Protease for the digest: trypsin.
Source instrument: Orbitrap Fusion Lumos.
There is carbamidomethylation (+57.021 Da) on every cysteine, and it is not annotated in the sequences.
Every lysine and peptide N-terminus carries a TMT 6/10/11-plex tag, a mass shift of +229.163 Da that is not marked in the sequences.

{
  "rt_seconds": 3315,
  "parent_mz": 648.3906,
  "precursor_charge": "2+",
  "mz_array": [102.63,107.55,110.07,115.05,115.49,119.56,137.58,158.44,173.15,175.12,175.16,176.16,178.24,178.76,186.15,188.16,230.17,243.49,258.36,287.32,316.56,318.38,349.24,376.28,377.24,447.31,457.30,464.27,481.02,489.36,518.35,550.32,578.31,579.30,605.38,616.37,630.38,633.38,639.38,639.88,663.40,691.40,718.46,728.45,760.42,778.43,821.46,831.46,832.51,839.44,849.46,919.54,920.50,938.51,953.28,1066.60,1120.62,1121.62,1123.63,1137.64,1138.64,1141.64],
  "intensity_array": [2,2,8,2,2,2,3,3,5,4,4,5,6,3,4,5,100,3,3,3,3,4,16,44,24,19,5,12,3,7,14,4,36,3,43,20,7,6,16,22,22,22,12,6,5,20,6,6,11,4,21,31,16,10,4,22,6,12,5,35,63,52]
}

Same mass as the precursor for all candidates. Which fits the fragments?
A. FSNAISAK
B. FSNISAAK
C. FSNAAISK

Candidate B.

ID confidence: secure, 99%
Assigned peaks:
- y1, 376.28
- y2, 447.31
- y3, 518.35
- y4, 605.38
- y5, 718.46
- y6, 832.51
- y7, 919.54
- b1, 377.24
- b2, 464.27
- b3, 578.31
- b4, 691.40
- b5, 778.43
- b6, 849.46
- b7, 920.50
- b5-H2O, 760.42
- b6-H2O, 831.46
- a1, 349.24
- a3, 550.32
- a4, 663.40
- precursor-H2O²⁺, 639.38
- precursor-NH3²⁺, 639.88
- intact tag, 230.17